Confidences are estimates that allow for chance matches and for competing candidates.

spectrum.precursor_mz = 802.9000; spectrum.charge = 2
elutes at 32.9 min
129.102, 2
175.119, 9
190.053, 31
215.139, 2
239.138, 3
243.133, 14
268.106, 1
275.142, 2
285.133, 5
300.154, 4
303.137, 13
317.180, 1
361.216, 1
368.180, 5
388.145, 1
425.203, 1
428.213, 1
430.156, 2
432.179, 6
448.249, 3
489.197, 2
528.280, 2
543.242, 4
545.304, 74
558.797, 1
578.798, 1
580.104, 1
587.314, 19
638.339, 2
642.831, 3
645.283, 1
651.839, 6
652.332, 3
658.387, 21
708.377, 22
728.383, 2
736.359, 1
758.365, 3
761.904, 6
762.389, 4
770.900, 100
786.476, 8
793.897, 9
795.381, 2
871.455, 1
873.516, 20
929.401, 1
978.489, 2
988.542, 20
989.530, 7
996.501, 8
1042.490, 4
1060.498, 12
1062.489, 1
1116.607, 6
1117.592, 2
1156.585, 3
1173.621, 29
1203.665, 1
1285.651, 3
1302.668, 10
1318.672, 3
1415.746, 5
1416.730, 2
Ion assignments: y1 at 175.119 | y3 at 361.216 | y4 at 448.249 | y5 at 545.304 | y6 at 658.387 | y7 at 786.476 | y8 at 873.516 | y9 at 988.542 | y10 at 1116.607 | y10(2+) at 558.797 | y11 at 1173.621 | y11(2+) at 587.314 | y12 at 1302.668 | y12(2+) at 651.839 | y13 at 1415.746 | y13(2+) at 708.377 | b1 at 190.053 | b2 at 303.137 | b3 at 432.179 | b4 at 489.197 | b9 at 1060.498 | y5-NH3 at 528.280 | y11-NH3 at 1156.585 | y11-NH3(2+) at 578.798 | y12-H2O(2+) at 642.831 | b2-CH4SO at 239.138 | b3-CH4SO at 368.180 | b4-CH4SO at 425.203 | b8-H2O at 929.401 | b9-CH4SO at 996.501 | b9-H2O at 1042.490 | a2 at 275.142 | parent-CH4SO(2+) at 770.900 | parent-H2O(2+) at 793.897 | internal LE-CO at 215.139 | internal LE at 243.133 | internal LEG at 300.154 | internal GQDS at 388.145 | internal LEGQ at 428.213 | internal EGQD at 430.156
Leading candidate: (ac)-M(ox)LEGQDSKLPSSVR
P(correct): 0.99
Other contenders: none
Chemical formula: C66H113N19O25S | Calculated mass: 1603.7876 Da | Explained intensity: 89% | Backbone bonds with an ion: 12 of 13 | Protein: WD repeat-containing protein 37 (WDR37, Q9Y2I8) | Residues: 42-55 | Organism: Homo sapiens | Residues whose order the peaks leave open: S12-V13

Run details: organism=Homo sapiens. Fragmentation used: HCD.